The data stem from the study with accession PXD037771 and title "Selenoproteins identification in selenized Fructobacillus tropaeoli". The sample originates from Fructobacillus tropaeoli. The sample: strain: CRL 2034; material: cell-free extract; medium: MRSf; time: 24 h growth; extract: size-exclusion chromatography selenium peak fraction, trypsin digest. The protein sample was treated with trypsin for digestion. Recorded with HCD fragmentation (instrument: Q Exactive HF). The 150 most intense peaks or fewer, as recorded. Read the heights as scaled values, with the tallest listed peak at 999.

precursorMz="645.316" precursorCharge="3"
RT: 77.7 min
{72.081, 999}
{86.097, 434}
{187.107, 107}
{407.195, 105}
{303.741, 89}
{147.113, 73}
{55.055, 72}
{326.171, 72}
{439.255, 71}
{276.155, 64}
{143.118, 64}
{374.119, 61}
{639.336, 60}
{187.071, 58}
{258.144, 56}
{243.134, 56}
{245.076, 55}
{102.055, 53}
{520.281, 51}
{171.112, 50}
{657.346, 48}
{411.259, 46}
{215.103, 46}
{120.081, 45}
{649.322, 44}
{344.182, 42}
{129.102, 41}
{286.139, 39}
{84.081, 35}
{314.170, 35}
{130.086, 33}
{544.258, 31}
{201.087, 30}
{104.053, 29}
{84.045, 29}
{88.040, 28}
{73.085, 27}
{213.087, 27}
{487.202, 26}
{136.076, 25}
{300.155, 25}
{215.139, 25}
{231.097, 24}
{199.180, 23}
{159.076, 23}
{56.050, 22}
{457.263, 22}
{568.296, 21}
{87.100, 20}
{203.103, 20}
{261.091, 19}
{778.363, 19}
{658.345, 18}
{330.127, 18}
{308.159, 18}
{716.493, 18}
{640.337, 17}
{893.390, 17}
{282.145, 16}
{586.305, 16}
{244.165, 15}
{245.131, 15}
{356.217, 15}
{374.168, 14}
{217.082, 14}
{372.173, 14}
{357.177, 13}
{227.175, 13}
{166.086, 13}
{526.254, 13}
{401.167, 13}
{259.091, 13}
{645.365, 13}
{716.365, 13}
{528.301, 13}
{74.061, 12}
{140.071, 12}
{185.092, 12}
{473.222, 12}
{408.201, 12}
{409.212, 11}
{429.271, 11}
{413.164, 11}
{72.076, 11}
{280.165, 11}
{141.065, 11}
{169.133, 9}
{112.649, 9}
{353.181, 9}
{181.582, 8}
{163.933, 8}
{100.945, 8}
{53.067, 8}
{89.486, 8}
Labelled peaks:
y1	147.113
y1²⁺	74.061
y2	276.155
y3	407.195
y4	520.281
y5	649.322
y6	778.363
y7	893.390
b2	231.097
b3	344.182
b4	457.263
b5	586.305
b6	657.346
y1-H2O	129.102
y1-NH3	130.086
y2-H2O	258.144
b2-H2O	213.087
b3-H2O	326.171
b4-H2O	439.255
b5-H2O	568.296
b6-H2O	639.336
a1	102.055
a2	203.103
a4	429.271
internal AV-CO	143.118
internal AD-CO	159.076
internal AV	171.112
internal AD	187.071
internal DV-CO	187.107
internal LI-CO	199.180
internal EA	201.087
internal DV	215.103
internal TL	215.139
internal DE-CO	217.082
internal LI	227.175
internal IE	243.134
internal DE	245.076
internal LM	245.131
internal EE	259.091
internal ME	261.091
internal EAV-H2O	282.145
internal VAD	286.139
internal EAV	300.155
internal IEA	314.170
internal DVD	330.127
internal LIE	356.217
internal AVAD	357.177
internal EEL	372.173
internal DEE	374.119
internal ADVD	401.167
internal DEEL	487.202
V immonium	72.081
E-H2O immonium	84.045
K-NH3 immonium	84.081
L/I immonium	86.097
D immonium	88.040
M immonium	104.053
V immonium 13C	73.085
L/I immonium 13C	87.100
y3 13C	408.201
b6-H2O 13C	640.337
b6 13C	658.345
Possible sequences: {"ETLIEAVADVDEELMEK": "99%"}
Modified residues: none | Theoretical neutral mass: 1932.9238 Da | Explained intensity: 85% | Measured neutral mass: 1932.926 Da